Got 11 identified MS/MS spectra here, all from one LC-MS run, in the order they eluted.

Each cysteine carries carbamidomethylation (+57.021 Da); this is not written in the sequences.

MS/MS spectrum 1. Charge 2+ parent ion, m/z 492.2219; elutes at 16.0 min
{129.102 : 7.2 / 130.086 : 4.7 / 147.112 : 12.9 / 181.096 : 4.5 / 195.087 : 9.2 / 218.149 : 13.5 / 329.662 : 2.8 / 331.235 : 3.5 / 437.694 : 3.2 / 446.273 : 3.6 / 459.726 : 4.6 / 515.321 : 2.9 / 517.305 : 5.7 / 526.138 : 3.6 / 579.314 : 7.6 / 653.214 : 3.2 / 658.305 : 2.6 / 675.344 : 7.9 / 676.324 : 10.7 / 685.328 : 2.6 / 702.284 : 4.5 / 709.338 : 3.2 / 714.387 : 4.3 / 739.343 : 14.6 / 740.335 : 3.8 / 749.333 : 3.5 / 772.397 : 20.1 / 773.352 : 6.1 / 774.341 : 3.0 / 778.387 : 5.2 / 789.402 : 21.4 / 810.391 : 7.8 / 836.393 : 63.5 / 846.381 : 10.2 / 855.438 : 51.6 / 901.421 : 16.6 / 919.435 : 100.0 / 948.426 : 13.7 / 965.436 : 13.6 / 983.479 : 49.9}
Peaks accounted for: y1 at 147.112, y2 at 218.149, y3 at 331.235, y5 at 579.314, y6 at 739.343, y7 at 836.393, b5 at 653.214, y1-H2O at 129.102, y1-NH3 at 130.086, y6-CH4SO at 675.344, y7-CH4SO at 772.397, b2-CH4SO at 181.096
Best candidate: M[Oxidation]PCM[Oxidation]TIAK
Confidence in the match: 0.99

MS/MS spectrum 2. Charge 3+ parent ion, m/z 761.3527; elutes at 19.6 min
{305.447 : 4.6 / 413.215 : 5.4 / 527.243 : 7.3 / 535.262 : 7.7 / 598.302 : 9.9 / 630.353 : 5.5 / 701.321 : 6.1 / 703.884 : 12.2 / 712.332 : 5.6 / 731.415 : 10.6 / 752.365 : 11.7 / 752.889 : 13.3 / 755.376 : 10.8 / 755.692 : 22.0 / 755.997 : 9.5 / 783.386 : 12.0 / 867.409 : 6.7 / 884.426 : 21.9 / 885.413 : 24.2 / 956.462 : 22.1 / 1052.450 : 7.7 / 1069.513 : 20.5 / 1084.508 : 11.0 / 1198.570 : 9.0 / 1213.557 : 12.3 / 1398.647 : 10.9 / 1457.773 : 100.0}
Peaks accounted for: y3 at 413.215, y5 at 598.302, y7 at 783.386, y8 at 884.426, y10 at 1069.513, y10^2 at 535.262, y11 at 1198.570, y20^3 at 712.332, b8 at 885.413, b9 at 956.462, b10 at 1084.508, b11 at 1213.557, b13 at 1398.647, b8-H2O at 867.409, p-NH3^3 at 755.692
Best candidate: FTADHEALAQEGQTNAANHEK
Confidence in the match: 0.90

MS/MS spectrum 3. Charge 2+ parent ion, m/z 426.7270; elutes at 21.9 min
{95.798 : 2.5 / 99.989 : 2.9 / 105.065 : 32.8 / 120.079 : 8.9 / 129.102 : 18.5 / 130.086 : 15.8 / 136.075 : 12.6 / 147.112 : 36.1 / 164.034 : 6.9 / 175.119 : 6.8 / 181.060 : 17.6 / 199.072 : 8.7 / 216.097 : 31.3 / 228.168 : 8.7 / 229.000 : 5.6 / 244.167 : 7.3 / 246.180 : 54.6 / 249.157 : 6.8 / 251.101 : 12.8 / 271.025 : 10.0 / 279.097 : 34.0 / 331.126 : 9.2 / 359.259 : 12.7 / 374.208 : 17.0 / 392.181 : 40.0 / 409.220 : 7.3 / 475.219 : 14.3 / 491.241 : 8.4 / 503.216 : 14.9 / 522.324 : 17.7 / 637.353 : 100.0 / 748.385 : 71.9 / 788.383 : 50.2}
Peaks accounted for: y1 at 147.112, y2 at 246.180, y3 at 359.259, y4 at 522.324, y5 at 637.353, b2 at 216.097, b3 at 331.126, y1-H2O at 129.102, y1-NH3 at 130.086, y2-H2O at 228.168, y6-NH3 at 748.385, y6-H2O^2 at 374.208, b2-NH3 at 199.072, int(DY-CO) at 251.101, int(DY) at 279.097, int(DYI) at 392.181, Imm-Y at 136.075
Best candidate: SQDYIVK
Confidence in the match: 0.99

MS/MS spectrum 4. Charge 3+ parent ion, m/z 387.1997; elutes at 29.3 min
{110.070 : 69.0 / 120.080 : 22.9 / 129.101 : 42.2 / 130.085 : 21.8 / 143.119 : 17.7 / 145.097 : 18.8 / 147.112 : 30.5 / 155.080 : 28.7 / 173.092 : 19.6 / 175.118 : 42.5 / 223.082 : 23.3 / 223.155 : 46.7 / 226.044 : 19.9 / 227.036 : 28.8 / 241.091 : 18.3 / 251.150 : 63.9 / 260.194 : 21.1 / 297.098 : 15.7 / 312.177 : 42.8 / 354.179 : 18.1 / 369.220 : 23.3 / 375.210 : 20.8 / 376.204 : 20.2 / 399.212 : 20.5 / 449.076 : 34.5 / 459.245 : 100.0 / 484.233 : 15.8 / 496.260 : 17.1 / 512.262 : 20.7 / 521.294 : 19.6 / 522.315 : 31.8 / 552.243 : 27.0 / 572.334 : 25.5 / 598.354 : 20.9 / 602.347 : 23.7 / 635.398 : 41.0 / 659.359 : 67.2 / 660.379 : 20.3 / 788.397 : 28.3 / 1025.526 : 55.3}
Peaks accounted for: y1 at 175.118, y2 at 312.177, y3 at 459.245, y4 at 572.334, y5 at 659.359, y6 at 788.397, b4-H2O at 354.179, b9-H2O^2 at 484.233, Imm-H at 110.070, Imm-F at 120.080
Best candidate: QATAESLFHR
Confidence in the match: 0.99

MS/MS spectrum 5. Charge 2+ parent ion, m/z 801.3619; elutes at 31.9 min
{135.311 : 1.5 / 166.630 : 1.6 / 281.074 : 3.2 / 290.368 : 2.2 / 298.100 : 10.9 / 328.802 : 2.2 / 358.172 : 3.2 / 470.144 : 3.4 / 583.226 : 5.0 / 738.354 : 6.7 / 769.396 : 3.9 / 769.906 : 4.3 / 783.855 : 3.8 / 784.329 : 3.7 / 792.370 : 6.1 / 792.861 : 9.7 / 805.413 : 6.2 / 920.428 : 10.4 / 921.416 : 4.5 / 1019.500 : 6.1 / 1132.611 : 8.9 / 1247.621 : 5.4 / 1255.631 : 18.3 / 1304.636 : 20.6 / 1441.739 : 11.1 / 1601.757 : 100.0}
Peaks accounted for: y8 at 805.413, y9 at 920.428, y10 at 1019.500, y12 at 1247.621, y13 at 1304.636, b2 at 298.100, b4 at 470.144, b5 at 583.226, p-H2O^2 at 792.370, p-NH3^2 at 792.861
Best candidate: CHGDLVDCTLAAGGR
Confidence in the match: 0.90

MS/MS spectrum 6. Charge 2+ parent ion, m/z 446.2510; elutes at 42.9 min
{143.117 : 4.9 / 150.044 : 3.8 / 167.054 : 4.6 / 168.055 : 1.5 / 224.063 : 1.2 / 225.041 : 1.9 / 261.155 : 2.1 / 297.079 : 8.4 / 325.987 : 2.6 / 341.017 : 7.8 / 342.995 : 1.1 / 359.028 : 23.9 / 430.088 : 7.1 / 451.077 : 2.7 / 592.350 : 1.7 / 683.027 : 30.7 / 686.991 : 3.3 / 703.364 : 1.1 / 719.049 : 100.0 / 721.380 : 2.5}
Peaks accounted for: y2 at 261.155, y5 at 592.350, y6 at 721.380, y6-H2O at 703.364, a2 at 143.117
Best candidate: GLEAFINK
Confidence in the match: 0.90

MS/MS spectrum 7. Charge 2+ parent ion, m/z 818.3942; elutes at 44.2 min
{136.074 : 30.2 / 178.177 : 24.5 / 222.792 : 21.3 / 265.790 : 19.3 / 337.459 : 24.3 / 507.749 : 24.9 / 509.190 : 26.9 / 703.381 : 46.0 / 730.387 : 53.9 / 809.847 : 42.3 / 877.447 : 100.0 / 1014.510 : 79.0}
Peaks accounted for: y6 at 730.387, y7 at 877.447, y8 at 1014.510, b4 at 509.190, Imm-Y at 136.074
Best candidate: TEYDLHFQNLAER
Confidence in the match: 0.90

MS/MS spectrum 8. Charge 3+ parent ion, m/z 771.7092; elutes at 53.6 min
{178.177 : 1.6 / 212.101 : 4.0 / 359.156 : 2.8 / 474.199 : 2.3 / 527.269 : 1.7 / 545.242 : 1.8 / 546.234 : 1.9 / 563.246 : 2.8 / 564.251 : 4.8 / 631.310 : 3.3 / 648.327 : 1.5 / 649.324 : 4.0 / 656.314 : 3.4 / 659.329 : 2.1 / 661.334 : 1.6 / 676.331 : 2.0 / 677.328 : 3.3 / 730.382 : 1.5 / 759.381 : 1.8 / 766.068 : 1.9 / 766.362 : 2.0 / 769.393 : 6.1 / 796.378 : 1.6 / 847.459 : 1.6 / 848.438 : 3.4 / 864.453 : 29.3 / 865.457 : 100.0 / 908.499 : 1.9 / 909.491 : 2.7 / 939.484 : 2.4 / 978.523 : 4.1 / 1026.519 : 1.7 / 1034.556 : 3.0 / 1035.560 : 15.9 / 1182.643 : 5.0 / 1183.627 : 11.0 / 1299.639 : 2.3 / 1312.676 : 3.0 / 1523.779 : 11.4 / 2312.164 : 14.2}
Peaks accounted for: y4 at 527.269, y5 at 656.314, y6 at 769.393, y8 at 939.484, y9 at 1026.519, y12 at 1299.639, y14^2 at 759.381, b5 at 649.324, b6 at 796.378, y13-NH3^2 at 677.328, b5-H2O at 631.310
Best candidate: KEVEYFFASDASAVIEHTNR
Confidence in the match: 0.90

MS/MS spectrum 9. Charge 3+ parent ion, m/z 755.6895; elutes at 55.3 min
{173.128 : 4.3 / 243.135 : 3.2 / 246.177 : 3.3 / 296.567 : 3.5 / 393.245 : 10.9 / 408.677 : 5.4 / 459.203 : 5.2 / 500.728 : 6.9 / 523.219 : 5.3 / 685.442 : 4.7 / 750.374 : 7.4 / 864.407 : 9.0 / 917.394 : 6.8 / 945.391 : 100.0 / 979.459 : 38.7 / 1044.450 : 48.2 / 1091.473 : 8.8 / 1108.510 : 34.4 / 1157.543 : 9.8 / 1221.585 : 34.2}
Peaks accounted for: y2 at 246.177, y3 at 393.245, y8 at 979.459, y9 at 1108.510, y10 at 1221.585, b7^2 at 408.677, b8 at 945.391, b9 at 1044.450, b10 at 1157.543, y9-NH3 at 1091.473, a2 at 173.128, a8 at 917.394
Best candidate: SLGHFCNEVLEDNDEIFVK
Confidence in the match: 0.90

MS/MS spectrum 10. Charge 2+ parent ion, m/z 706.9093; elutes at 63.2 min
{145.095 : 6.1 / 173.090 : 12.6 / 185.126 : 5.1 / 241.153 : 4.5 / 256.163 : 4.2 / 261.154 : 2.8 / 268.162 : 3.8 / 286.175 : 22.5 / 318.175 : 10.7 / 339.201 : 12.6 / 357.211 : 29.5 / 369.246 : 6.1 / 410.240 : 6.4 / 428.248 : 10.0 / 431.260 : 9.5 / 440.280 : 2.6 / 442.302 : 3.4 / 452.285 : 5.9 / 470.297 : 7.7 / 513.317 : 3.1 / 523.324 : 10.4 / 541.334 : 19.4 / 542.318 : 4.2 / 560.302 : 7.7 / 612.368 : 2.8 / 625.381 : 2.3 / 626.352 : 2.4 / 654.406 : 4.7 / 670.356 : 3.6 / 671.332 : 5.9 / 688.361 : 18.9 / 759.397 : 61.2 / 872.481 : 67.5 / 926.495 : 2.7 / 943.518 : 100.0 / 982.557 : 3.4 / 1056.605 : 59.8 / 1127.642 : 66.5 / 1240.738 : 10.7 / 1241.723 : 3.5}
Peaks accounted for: y2 at 261.154, y3 at 318.175, y4 at 431.260, y5 at 560.302, y6 at 688.361, y7 at 759.397, y8 at 872.481, y9 at 943.518, y10 at 1056.605, y11 at 1127.642, y12 at 1240.738, b2 at 173.090, b3 at 286.175, b4 at 357.211, b5 at 470.297, b6 at 541.334, b7 at 654.406, b10 at 982.557, y6-H2O at 670.356, y6-NH3 at 671.332, y9-NH3 at 926.495, b3-H2O at 268.162, b4-H2O at 339.201, b5-H2O at 452.285, b6-H2O at 523.324, a2 at 145.095, a5 at 442.302, int(AI) at 185.126, int(AIA) at 256.163, int(AIAL) at 369.246
Best candidate: TAIALAIAQELGNK
Confidence in the match: 0.99

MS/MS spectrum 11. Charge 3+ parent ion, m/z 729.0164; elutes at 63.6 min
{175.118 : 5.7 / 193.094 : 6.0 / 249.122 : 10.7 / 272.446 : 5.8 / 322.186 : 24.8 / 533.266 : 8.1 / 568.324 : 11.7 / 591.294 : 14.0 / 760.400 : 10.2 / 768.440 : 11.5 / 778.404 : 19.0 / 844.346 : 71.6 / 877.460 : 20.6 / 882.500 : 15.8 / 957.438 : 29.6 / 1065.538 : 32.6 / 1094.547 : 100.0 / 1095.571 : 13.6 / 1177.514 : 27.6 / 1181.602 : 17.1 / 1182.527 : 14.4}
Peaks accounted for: y1 at 175.118, y2 at 322.186, y6 at 844.346, y7 at 957.438, y9 at 1177.514, b7 at 778.404, b10 at 1065.538, b10^2 at 533.266, b7-H2O at 760.400
Best candidate: TPEHVTLVMGYLDEYDFR
Confidence in the match: 0.90

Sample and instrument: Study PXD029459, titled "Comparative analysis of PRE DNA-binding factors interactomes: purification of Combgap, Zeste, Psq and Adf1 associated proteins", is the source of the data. Derived from Drosophila melanogaster. Affinity purification coupled to mass spectrometry was used to identify proteins associated with four Polycomb Response Element DNA-binding factors (Combgap, Psq, Zeste and Adf1) in Drosophila. Nuclear extracts from S2 cells were immunoprecipitated with polyclonal antibodies against each factor or with non-immune rabbit IgG as a control, each in triplicate. S2 nuclear extract immunoprecipitated with antibody-coupled protein A Sepharose, SDS elution, TCA precipitation, SDC reduction/alkylation, trypsin digestion, SDB-RPS StageTip cleanup; nanoLC C18 reverse phase, Orbitrap Fusion Lumos, DDA with HCD. Experimental condition: strain: S2 cells; material: nuclear extract; extract: immunoprecipitation eluate. Digested with trypsin. Instrument of acquisition: Orbitrap Fusion Lumos.